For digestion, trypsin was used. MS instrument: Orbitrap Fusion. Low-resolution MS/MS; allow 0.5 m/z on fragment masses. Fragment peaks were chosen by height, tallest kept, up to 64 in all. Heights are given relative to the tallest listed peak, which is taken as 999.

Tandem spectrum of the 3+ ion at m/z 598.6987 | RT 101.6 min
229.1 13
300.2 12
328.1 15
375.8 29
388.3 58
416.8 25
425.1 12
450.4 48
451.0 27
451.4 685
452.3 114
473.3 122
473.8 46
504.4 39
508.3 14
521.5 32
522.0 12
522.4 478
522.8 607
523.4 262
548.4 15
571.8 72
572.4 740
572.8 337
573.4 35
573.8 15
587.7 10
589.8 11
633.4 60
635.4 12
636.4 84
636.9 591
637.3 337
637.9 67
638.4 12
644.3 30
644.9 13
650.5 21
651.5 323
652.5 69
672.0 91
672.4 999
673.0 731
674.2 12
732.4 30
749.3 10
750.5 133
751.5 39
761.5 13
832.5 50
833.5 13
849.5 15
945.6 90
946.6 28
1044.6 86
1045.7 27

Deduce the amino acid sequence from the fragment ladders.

Precursor (3+) at m/z 598.6987: neutral mass 1793.074 Da.

y ladder as read from the C-terminus, with water plus a proton (19.018) as the base:
y1 451.4: +432.4 = K(+304.21)
y2 522.4: +71.0 = A
y3 651.5: +129.1 = E
y4 750.5: +99.0 = V
Remainder from the last y ion to MH+: 1043.6 = a gap (residues unknown)

Take a proton (1.007) as the start and read the b series from the N-terminus:
b(n) 761.5: +760.5 = a gap (residues unknown)
b(n) 832.5: +71.0 = A
b(n) 945.6: +113.1 = L/I
b(n) 1044.6: +99.0 = V

The steps fix [760.5]ALVVEAK[+304.2071], where a mass stands for residues that they leave open. L = Leu or Ile.

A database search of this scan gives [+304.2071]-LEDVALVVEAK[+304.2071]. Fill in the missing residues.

760.5 Da is [+304.2071]-LEDV, whose residues add up to 760.429.
Peptide mass: 1793.080 Da (calculated).

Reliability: 0.99
Fragment assignments:
m/z 375.8: y4^2
m/z 451.4: y1
m/z 452.3: y1 13C
m/z 504.4: y2-H2O
m/z 522.4: y2
m/z 522.8: b7^2
m/z 572.4: b8^2
m/z 633.4: y3-H2O
m/z 636.9: b9^2
m/z 644.3: b3-H2O
m/z 651.5: y3
m/z 652.5: y3 13C
m/z 672.4: b10^2
m/z 732.4: y4-H2O
m/z 750.5: y4
m/z 751.5: y4 13C
m/z 761.5: b4
m/z 832.5: b5
m/z 833.5: b5 13C
m/z 945.6: b6
m/z 946.6: b6 13C
m/z 1044.6: b7
m/z 1045.7: b7 13C